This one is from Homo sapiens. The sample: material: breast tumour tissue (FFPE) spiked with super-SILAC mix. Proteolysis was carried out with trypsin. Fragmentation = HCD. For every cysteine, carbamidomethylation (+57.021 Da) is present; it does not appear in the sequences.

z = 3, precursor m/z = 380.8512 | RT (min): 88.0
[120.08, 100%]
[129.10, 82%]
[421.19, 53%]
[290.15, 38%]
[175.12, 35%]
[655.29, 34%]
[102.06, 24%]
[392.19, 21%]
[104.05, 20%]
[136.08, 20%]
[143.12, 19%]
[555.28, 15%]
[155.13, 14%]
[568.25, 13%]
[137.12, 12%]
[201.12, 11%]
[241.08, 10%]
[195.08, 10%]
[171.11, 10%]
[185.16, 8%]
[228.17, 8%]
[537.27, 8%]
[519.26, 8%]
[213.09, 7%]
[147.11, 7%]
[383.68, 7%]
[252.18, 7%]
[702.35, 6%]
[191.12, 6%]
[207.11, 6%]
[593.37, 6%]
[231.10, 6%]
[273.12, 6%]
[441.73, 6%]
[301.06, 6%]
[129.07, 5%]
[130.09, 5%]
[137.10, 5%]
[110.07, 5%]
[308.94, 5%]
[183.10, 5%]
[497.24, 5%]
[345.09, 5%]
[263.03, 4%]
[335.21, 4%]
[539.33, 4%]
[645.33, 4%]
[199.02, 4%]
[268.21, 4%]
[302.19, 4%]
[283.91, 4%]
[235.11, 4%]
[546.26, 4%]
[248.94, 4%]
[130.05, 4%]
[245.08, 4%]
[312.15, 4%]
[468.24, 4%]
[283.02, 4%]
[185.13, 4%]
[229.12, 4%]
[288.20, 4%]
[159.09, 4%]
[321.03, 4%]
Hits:
1) EEVKSFMDR [0.99]
Molecular formula: C48H77N13O17S; Precursor mass error: +3.2 ppm; Intensity explained: 56%; Protein match: Caldesmon (CALD1, Q05682); Taxon: Homo sapiens
Fragment matches:
* 102.06 = a1
* 104.05 = imm(M)
* 120.08 = imm(F)
* 175.12 = y1
* 201.12 = internal-EV-CO
* 207.11 = internal-SF-CO
* 228.17 = internal-VK
* 229.12 = internal-EV
* 231.10 = a2
* 235.11 = internal-SF
* 241.08 = b2-H2O
* 273.12 = y2-NH3
* 290.15 = y2
* 383.68 = y6-NH3++
* 392.19 = y6++
* 421.19 = y3
* 441.73 = y7++
* 468.24 = b4-H2O
* 497.24 = y8-H2O++
* 555.28 = b5-H2O
* 568.25 = y4
* 655.29 = y5
* 702.35 = b6-H2O